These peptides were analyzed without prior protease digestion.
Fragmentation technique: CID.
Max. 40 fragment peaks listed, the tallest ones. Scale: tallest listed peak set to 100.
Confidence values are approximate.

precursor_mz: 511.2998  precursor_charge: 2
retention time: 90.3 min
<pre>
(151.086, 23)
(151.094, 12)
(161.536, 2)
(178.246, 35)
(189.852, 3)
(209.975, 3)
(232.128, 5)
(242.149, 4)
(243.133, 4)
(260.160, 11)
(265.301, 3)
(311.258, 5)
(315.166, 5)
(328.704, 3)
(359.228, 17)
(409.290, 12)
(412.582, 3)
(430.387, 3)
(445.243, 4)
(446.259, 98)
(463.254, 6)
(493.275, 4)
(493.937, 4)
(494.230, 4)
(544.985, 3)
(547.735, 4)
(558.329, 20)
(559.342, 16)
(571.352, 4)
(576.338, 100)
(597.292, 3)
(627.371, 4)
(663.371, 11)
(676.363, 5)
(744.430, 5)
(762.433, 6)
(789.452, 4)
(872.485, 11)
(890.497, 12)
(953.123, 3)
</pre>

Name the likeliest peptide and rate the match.
VYSIISVQL
Match probability: 99%

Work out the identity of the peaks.
b5+ 576.338; y4+ 446.259; b5-H2O+ 558.329; y3+ 359.228; y5+ 559.342; b8+ 890.497; b6+ 663.371; y2+ 260.160; b8-H2O+ 872.485; b7+ 762.433; b4+ 463.254; b7-H2O+ 744.430; SVQ internal 315.166; b4-H2O+ 445.243; y2-NH3+ 243.133; y2-H2O+ 242.149

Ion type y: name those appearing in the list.
y2, y3, y4 and y5.